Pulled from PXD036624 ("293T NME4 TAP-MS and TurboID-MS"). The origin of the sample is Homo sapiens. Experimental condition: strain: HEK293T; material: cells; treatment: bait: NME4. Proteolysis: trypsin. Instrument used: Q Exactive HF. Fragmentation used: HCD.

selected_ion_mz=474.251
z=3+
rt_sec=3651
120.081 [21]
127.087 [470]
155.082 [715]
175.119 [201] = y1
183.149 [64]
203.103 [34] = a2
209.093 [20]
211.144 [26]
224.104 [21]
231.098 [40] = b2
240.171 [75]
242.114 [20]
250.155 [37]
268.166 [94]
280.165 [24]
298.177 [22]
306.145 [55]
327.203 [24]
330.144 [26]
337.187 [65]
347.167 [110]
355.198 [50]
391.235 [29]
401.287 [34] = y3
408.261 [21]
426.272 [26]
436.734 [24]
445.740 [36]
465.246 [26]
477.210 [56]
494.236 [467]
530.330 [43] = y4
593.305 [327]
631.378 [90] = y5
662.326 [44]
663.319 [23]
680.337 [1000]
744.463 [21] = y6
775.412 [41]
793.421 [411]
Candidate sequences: {"TEMSEVLTEILR": 0.90}
Modified residues: none
Molecular formula: C60H105N15O22S
Calculated mass: 1419.7279 Da
Bonds covered: 6 of 11
Protein's organism: Homo sapiens
Measured neutral mass: 1419.731 Da